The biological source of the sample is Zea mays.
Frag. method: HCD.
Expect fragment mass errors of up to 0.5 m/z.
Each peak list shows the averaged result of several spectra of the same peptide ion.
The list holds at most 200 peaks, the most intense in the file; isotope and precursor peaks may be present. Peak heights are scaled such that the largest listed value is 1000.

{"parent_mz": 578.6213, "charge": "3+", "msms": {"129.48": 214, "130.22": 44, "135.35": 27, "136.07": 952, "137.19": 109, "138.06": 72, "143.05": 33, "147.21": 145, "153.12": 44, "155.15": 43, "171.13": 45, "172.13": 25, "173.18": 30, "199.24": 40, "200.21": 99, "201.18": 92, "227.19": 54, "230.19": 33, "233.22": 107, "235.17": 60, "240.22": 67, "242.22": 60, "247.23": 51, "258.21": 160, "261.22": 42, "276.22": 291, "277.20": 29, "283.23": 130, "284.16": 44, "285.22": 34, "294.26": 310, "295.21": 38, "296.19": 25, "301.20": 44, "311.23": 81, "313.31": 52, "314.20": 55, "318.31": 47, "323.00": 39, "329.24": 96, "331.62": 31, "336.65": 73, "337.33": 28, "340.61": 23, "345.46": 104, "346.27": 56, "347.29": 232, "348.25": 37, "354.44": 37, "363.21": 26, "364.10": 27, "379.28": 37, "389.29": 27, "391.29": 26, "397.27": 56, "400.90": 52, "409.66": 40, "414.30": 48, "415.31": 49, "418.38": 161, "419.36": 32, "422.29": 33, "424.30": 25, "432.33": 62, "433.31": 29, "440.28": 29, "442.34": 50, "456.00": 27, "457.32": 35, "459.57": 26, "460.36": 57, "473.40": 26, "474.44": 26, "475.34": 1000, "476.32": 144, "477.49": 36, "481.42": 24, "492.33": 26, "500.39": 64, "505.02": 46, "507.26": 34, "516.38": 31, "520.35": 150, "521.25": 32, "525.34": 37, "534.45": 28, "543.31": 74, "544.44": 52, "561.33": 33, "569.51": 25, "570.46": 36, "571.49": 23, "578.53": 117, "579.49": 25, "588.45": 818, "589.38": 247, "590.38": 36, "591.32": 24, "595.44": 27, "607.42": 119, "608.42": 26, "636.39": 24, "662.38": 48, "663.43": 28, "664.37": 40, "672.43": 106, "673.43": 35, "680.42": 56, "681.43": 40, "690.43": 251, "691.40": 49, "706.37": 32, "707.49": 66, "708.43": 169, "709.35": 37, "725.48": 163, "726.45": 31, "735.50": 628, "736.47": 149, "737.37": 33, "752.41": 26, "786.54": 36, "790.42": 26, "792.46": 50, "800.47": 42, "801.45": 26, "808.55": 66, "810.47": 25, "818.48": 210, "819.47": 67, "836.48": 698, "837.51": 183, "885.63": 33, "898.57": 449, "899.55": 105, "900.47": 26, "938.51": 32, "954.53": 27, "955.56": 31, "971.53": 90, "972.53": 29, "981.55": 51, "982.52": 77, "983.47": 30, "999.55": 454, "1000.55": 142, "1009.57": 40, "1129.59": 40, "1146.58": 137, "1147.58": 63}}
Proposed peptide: GVHPESTQYFLGAAEK
How sure: 0.99
Close rivals: none in contention
Elemental formula: C78H116N20O25 | Calculated mass: 1732.8420 Da | Organism: Zea mays
Peak assignments: 136.07 imm Y | 147.21 y1 | 258.21 y2-H2O | 276.22 y2 | 294.26 b3 | 329.24 y3-H2O | 347.29 y3 | 391.29 b4 | 418.38 y4 | 419.36 y4 iso1 | 475.34 y5 | 476.32 y5 iso1 | 520.35 b5 | 521.25 b5 iso1 | 570.46 y6-H2O | 588.45 y6 | 607.42 b6 | 608.42 b6 iso1 | 672.43 y12^2+ | 690.43 b7-H2O | 691.40 b7-H2O iso1 | 708.43 b7 | 709.35 b7 iso1 | 735.50 y7 | 736.47 y7 iso1 | 818.48 b8-H2O | 836.48 b8 | 837.51 b8 iso1 | 898.57 y8 | 899.55 y8 iso1 | 999.55 b9 | 1000.55 b9 iso1 | 1146.58 b10 | 1147.58 b10 iso1